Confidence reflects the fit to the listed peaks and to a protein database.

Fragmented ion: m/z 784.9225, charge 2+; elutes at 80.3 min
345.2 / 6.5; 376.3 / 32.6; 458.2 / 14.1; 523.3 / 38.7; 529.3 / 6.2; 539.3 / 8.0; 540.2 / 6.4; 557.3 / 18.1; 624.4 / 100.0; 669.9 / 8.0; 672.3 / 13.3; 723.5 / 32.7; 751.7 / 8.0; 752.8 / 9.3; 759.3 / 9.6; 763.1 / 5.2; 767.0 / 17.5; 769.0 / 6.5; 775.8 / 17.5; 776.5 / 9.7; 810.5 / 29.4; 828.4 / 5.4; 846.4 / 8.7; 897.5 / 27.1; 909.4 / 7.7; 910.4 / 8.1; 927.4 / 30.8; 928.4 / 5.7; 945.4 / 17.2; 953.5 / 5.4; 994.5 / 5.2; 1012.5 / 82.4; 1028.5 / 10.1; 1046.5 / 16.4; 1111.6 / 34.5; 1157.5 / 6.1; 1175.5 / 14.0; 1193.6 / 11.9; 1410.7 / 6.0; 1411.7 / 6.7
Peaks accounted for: 376.3: y1 +K[TMT6plex], 523.3: y2 +F, 624.4: y3 +T, 723.5: y4 +V, 810.5: y5 +S, 897.5: y6 +S, 1012.5: y7 +D, 1111.6: y8 +V, 669.9: y10^2 +NL, 345.2: b3 +TEN, 458.2: b4 +L, 557.3: b5 +V, 672.3: b6 +D, 759.3: b7 +S, 846.4: b8 +S, 945.4: b9 +V, 1046.5: b10 +T, 1193.6: b11 +F, 994.5: y7-H2O, 539.3: b5-H2O, 828.4: b8-H2O, 927.4: b9-H2O, 1028.5: b10-H2O, 1175.5: b11-H2O, 529.3: a5, 775.8: p-H2O^2
Candidate sequences:
1. TENLVDSSVTFK[TMT6plex] | near certain, 99%
PTMs: a TMT 6/10/11-plex tag on K12
Error: +0.5 ppm
Matched intensity: 85%
Protein: Vesicle-associated membrane protein 7 (VAMP7, P51809)
Residues whose order the peaks leave open: T1-E2

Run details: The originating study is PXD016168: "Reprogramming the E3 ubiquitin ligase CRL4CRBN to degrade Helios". The sample analysed here came from Homo sapiens. Experimental condition: run type: fraction series; strain: Jurkat; material: cells; health: T-cell acute lymphoblastic leukemia cell line; time: 4 hours; tmt channels: vehicle (DMSO) x3, ALV1 1 µM, ALV2 1 µM; fraction: 5. enzyme=trypsin. Tandem mass spectra were obtained on Orbitrap Fusion Lumos by means of CID fragmentation. Fragment masses are of low resolution, good to about 0.5 m/z.